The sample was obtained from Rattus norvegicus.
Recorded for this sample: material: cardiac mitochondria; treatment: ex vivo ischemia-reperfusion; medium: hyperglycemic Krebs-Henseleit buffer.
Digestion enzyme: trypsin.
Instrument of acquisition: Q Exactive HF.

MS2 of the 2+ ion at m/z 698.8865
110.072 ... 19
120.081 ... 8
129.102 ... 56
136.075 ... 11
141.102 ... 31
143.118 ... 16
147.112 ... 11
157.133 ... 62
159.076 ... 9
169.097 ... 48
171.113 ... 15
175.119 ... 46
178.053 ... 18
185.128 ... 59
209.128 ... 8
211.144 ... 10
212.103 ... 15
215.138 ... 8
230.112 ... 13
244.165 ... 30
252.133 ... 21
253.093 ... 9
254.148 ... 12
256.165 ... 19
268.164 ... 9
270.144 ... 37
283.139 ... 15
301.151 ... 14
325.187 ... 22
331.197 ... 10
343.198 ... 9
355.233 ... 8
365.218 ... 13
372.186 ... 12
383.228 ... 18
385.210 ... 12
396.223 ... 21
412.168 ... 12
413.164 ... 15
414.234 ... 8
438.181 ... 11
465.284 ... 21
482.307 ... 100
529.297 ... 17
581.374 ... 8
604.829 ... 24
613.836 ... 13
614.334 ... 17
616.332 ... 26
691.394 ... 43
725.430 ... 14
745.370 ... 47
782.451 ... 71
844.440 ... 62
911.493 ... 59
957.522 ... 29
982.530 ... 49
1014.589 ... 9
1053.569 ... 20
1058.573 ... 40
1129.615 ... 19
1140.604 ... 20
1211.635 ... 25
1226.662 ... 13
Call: VAPATLVESPTSPK [0.99]
PTMs: none; Monoisotopic mass: 1395.7609 Da; Matched intensity: 35%; Bonds covered: 11 of 13; Protein match: Nascent polypeptide associated complex subunit alpha (Naca, M0R9L0); Organism: Rattus norvegicus; Precursor neutral mass: 1395.758 Da; Residues the ladder does not order: V1-A2, P10-T11
Fragment ions:
mz,ion
129.102,y1-H2O
143.118,a2
147.112,y1
171.113,b2
244.165,y2
252.133,PAT-H2O internal
268.164,b3
270.144,PAT internal
331.197,y3
383.228,PATL internal
414.234,y4-H2O
529.297,y5
604.829,y12-H2O++
613.836,y12++
614.334,y12++ isotope
616.332,y6
745.370,y7
844.440,y8
957.522,y9
1058.573,y10
1129.615,y11
1226.662,y12
Another precursor seems to contribute: AIASAAEGGSVPPIR, 2+, precursor 698.38. Ions: y1 175.119, b2 185.128, b3 256.165, b4 343.198, y4 482.307, y5 581.374, y7 725.430, y8 782.451, y9 911.493, y10 982.530, y11 1053.569, y12 1140.604, y13 1211.635